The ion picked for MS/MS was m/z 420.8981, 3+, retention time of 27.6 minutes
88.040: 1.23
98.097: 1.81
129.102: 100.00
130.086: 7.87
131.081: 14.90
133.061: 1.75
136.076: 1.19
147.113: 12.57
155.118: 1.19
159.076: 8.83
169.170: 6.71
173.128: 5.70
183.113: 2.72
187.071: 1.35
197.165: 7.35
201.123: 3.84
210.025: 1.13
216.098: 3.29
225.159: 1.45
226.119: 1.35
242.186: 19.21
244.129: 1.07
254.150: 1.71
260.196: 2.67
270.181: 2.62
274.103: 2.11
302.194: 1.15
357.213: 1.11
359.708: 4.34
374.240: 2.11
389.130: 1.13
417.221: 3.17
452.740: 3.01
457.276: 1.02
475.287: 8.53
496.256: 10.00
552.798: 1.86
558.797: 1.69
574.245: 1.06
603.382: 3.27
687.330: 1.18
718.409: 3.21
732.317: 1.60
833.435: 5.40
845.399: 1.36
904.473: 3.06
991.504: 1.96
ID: [+57.0215]-VLSADDKTNIK 90%
Theoretical neutral mass: 1259.6721 Da
Cleavages seen: 10 of 10
Assigned peaks: y1 at 147.113, y2 at 260.196, y3 at 374.240, y4 at 475.287, y5 at 603.382, y5²⁺ at 302.194, y6 at 718.409, y6²⁺ at 359.708, y7 at 833.435, y7²⁺ at 417.221, y8 at 904.473, y8²⁺ at 452.740, y9 at 991.504, y9²⁺ at 496.256, y10²⁺ at 552.798, b2 at 270.181, b3 at 357.213, y1-NH3 at 130.086, y4-H2O at 457.276, a1 at 129.102, a2 at 242.186, internal-SA-CO at 131.081, internal-SA at 159.076, internal-LS-CO at 173.128, internal-LS-H2O at 183.113, internal-AD at 187.071, internal-LS at 201.123, internal-TN at 216.098, internal-DK at 244.129, internal-SAD at 274.103, internal-SADD at 389.130, imm(D) at 88.040

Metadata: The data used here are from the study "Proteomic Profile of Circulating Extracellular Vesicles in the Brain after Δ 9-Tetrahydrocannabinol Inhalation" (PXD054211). The origin of the sample is Rattus norvegicus. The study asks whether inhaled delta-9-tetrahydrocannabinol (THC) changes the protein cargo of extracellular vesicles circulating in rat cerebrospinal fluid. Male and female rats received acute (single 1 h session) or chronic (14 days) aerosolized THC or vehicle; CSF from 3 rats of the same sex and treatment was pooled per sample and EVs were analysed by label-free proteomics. Sample conditions: strain: Wistar; material: cerebrospinal fluid extracellular vesicles; extract: size-exclusion EV isolation, RIPA lysis, tryptic digest. Protease used: trypsin. Acquisition instrument: Q Exactive HF-X.